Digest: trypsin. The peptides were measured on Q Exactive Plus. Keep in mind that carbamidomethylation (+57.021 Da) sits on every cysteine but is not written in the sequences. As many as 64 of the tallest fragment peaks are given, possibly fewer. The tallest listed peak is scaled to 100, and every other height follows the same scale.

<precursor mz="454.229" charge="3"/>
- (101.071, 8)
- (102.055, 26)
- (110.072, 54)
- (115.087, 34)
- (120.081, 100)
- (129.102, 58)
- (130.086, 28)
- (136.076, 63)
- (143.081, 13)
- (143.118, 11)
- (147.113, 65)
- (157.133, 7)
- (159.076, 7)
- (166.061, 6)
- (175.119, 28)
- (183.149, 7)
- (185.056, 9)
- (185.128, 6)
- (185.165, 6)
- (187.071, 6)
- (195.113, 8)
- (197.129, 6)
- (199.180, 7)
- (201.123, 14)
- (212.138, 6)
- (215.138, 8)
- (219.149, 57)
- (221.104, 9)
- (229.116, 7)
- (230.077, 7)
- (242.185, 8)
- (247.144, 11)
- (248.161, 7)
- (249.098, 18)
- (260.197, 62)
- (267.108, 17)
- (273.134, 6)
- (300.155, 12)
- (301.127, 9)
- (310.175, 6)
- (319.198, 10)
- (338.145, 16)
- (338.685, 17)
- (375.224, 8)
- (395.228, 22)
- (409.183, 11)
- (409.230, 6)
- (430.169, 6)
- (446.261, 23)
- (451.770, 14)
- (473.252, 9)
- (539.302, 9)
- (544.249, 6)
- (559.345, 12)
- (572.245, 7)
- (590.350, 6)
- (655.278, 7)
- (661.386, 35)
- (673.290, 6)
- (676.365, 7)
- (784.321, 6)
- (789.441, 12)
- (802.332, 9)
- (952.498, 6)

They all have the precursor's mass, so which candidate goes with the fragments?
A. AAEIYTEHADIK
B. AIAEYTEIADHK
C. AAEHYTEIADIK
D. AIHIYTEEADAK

The answer is AAEHYTEIADIK, option C. Matched ions (b and y): 5 for A, 2 for B, 12 for C and 2 for D.

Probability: 99%
Identified fragments: 102.055: imm E; 110.072: imm H; 115.087: a2+; 129.102: y1-H2O+; 130.086: y1-NH3+; 136.076: imm Y; 143.081: b2+; 147.113: y1+; 157.133: int IA-CO; 159.076: int AD-CO; 185.128: int IA; 187.071: int AD; 201.123: int DI-CO; 229.116: int DI; 242.185: y2-H2O+; 249.098: int EH-H2O; 260.197: y2+; 267.108: int EH; 273.134: int HY-CO; 300.155: int IAD; 301.127: int HY; 338.145: int AEH; 375.224: y3+; 409.183: b4+; 430.169: int EHY; 446.261: y4+; 544.249: a5+; 559.345: y5+; 572.245: b5+; 655.278: b6-H2O+; 673.290: b6+; 784.321: b7-H2O+; 789.441: y7+; 802.332: b7+; 952.498: y8+